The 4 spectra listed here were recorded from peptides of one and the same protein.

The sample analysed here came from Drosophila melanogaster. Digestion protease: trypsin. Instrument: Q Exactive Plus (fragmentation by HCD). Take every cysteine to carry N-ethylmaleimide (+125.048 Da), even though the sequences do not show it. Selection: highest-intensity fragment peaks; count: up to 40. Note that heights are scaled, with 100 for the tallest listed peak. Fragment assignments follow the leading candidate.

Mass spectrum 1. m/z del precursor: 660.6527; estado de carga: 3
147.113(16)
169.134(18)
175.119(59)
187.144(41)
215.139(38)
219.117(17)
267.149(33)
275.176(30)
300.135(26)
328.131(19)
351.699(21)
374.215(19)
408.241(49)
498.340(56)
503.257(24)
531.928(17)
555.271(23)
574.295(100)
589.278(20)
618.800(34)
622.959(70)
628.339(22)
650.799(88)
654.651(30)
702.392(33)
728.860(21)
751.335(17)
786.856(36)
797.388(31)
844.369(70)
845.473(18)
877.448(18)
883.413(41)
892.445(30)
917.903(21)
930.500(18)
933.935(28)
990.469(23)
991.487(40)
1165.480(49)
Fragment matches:
mz,ion
175.119,y_1 +R
374.215,y_3 +AQ
503.257,y_4 +E
574.295,y_5 +A
702.392,y_6 +K
351.699,y_6++
408.241,y_7++ +L
930.500,y_8 +D
728.860,y_12++
797.388,y_13++ +H
883.413,y_15++ +GD
589.278,y_15+++
933.935,y_16++ +T
622.959,y_16+++
215.139,b_2 +IT
1165.480,b_10
187.144,a_2
654.651,prec-H2O+++
Peptide: ITGDHSFYEDLKAEAQR (prob. 99%)

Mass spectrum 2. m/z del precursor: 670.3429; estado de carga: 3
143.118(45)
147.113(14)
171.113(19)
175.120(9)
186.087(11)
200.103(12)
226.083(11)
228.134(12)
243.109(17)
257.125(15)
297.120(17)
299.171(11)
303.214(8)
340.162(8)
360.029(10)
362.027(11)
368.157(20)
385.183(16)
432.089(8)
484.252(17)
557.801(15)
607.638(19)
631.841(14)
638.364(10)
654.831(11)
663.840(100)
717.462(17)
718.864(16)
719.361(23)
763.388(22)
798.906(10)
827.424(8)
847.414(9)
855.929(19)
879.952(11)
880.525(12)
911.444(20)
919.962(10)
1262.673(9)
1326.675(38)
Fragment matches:
mz,ion
147.113,y_1 +K
303.214,y_2 +R
717.462,y_6
880.525,y_7 +Y
557.801,y_9++ +SM(ox)
1326.675,y_11 +PD
663.840,y_11++
763.388,y_13++ +AQ
798.906,y_14++ +A
855.929,y_15++ +N
919.962,y_16++ +Q
171.113,b_2 +AV
299.171,b_3 +Q
484.252,b_5 +NA
1262.673,y_11-CH4SO
631.841,y_11-CH4SO++
654.831,y_11-H2O++
718.864,y_12-H2O++
719.361,y_12-NH3++
847.414,y_15-NH3++
911.444,y_16-NH3++
143.118,a_2
186.087,int NA
200.103,int AQ
228.134,int VQ
243.109,int QN
257.125,int NAA
385.183,int QNAA
Peptide: AVQNAAQPDSM(ox)YTTIVRK (prob. 99%)

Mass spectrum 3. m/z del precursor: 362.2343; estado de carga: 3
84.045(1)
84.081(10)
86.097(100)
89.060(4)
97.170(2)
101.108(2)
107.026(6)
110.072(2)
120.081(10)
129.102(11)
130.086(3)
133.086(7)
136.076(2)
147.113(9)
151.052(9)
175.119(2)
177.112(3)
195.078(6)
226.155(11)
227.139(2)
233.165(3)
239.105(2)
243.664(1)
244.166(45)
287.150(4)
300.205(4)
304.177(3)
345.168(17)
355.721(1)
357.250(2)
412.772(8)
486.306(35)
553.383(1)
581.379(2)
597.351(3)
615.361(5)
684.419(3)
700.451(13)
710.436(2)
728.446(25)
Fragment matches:
mz,ion
147.113,y_1 +K
244.166,y_2 +P
357.250,y_3 +I
412.772,y_7++
486.306,y_8++ +F
728.446,b_6
129.102,y_1-H2O
130.086,y_1-NH3
226.155,y_2-H2O
227.139,y_2-NH3
710.436,b_6-H2O
355.721,b_6-H2O++
233.165,a_2
700.451,a_6
304.177,int FR
84.081,K-NH3 immonium
86.097,L/I immonium
101.108,K immonium
120.081,F immonium
Peptide: IFRPLTIPK (prob. 98%)

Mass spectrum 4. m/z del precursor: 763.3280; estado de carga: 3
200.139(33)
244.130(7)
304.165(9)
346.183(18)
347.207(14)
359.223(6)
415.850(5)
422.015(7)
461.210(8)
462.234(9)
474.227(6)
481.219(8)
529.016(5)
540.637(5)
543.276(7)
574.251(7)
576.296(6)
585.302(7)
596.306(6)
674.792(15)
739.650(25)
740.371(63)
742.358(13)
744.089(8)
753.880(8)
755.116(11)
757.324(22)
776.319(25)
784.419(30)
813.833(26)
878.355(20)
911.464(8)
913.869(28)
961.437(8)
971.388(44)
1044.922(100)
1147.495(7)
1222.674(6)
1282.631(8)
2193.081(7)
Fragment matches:
mz,ion
346.183,y_3 +NGR
461.210,y_4 +D
776.319,y_7 +GEE
961.437,y_9 +GK
481.219,y_9++
1147.495,y_11 +GE
574.251,y_11++
674.792,y_13++ +NS
813.833,y_15++ +YD
878.355,y_16++ +E
913.869,y_17++ +A
971.388,y_18++ +D
1044.922,y_19++ +F
739.650,y_20+++ +K
200.139,b_2 +AK
347.207,b_3 +F
462.234,b_4 +D
757.324,prec-H2O+++
Peptide: AKFDAEYDNSGEGKGEEDNGR (prob. 99%)

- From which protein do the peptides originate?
  LD38375p (Dmel\CG7728, Q9VVC9).

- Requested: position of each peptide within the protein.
  AKFDAEYDNSGEGKGEEDNGR (705-725), ITGDHSFYEDLKAEAQR (726-742), AVQNAAQPDSMYTTIVRK (1030-1047), IFRPLTIPK (1050-1058).

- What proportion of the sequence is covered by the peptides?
  65 of 1159 residues covered (6%).